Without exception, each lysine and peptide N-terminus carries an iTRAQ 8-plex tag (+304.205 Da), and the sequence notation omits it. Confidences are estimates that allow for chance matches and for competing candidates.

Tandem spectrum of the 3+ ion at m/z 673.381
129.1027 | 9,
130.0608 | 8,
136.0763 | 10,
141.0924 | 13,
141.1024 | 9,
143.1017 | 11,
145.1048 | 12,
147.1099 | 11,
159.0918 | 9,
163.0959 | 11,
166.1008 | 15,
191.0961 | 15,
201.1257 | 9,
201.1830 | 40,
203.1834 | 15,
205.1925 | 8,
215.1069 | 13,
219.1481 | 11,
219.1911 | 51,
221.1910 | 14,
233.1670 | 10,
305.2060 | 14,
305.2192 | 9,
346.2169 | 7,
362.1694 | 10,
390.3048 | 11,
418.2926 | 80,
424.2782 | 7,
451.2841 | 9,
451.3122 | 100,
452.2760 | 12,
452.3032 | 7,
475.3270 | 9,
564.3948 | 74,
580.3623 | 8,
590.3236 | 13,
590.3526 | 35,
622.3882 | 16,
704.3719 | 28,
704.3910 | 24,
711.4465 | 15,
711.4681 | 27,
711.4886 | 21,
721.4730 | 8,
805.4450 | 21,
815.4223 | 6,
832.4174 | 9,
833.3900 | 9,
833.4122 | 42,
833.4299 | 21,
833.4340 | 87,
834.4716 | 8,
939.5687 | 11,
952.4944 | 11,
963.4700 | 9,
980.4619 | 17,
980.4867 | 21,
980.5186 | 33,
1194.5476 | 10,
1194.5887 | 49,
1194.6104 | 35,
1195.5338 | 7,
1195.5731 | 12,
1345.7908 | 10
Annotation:
362.1694: int. FVD
390.3048: a1
418.2926: b1
451.3122: y1
475.3270: b2
564.3948: y2
590.3526: b3
704.3910: b4
711.4681: y3
815.4223: b5-18
833.4299: b5
939.5687: y5
952.4944: a6
963.4700: b6-17
980.4867: b6
1194.5887: b8
Call: IGDNEFVDLFIK (confident)
Monoisotopic mass: 2017.1346 Da
Bond coverage: 11 of 11
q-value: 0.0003
Protein: Oxidoreductase (TEU_01540, A0A097QRL9)
Organism: Thermococcus eurythermalis
Measured neutral mass: 2017.121 Da

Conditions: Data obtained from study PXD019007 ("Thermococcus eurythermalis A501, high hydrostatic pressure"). Material from Thermococcus eurythermalis was analysed. Sample conditions: strain: A501; material: cells; medium: Thermococcales rich medium; genome: CP008887-CP008888. The digest was prepared with trypsin. The mass spectrometer used for acquisition was TripleTOF 5600.